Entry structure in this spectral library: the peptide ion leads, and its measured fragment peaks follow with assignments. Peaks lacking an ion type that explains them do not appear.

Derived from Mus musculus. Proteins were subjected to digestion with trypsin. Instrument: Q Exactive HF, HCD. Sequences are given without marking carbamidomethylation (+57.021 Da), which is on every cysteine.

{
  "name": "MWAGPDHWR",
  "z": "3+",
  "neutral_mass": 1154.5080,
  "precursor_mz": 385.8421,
  "mz_array": [127.0859,155.0811,159.0910,175.1185,213.0854,249.6314,290.1310,346.6643,355.6711,361.1971,384.1816,419.6986,498.2557,504.2254,613.2824,710.3370,767.3538,838.3914],
  "intensity_array": [18,13,100,58,10,23,52,9,40,44,50,10,77,13,41,21,34,23],
  "assignment": ["int GP-CO","int GP","imm(W)","y1","int PD","y3++","a2","y5-H2O++","y5++","y2","y6++","y7++","y3","y8-NH3++","y4","y5","y6","y7"]
}
Confidence in the match: 0.99